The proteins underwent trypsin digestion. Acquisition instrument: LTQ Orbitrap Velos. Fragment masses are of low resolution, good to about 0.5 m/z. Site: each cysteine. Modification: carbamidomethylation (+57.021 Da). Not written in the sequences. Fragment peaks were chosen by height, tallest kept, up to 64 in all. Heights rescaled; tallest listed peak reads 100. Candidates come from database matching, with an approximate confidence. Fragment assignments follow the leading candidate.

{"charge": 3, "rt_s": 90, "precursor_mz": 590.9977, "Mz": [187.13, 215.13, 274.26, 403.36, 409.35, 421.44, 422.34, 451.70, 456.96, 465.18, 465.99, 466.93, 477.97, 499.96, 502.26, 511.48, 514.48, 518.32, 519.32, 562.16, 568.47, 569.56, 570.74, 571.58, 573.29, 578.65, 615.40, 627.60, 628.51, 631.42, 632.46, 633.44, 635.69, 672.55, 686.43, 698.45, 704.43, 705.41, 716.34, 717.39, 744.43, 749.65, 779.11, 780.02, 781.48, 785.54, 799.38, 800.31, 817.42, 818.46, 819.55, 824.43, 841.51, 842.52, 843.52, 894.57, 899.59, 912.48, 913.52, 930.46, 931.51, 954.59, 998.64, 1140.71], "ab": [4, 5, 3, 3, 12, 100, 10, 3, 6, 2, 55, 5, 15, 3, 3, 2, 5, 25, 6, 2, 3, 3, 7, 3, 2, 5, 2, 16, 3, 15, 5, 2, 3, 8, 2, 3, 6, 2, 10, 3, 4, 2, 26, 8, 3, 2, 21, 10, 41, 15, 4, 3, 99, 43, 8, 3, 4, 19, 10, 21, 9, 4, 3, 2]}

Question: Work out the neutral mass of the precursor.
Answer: Using (m/z − 1.00728) × 3, the mass is 1769.971 Da.

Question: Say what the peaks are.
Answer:
187.13 a2
215.13 b2
274.26 y2
409.35 b8^2
421.44 y7^2
465.99 b9^2
477.97 y8^2
514.48 b10^2
518.32 y4
519.32 y4 13C
615.40 b6-H2O
627.60 b12^2
631.42 y5
632.46 y5 13C
686.43 b7-H2O
704.43 b7
705.41 b7 13C
744.43 y6
779.11 y14^2
799.38 b15^2 or b8-H2O
817.42 b8
818.46 b8 13C
841.51 y7
842.52 y7 13C
912.48 b9-H2O
913.52 b9-H2O 13C
930.46 b9
931.51 b9 13C
954.59 y8
1140.71 b11

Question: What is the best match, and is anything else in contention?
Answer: TITSTEALLPLLDEVR (prob. 99%)

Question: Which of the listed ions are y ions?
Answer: y2, y4, y5, y6, y7, y8 and y14.

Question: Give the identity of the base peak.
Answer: It is y7^2 at m/z 421.44: the last 7 residues (PLLDEVR), charge 2+.

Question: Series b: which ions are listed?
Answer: b2, b7, b8, b9, b10, b11 and b12.

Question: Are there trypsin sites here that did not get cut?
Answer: Missed cleavages: none.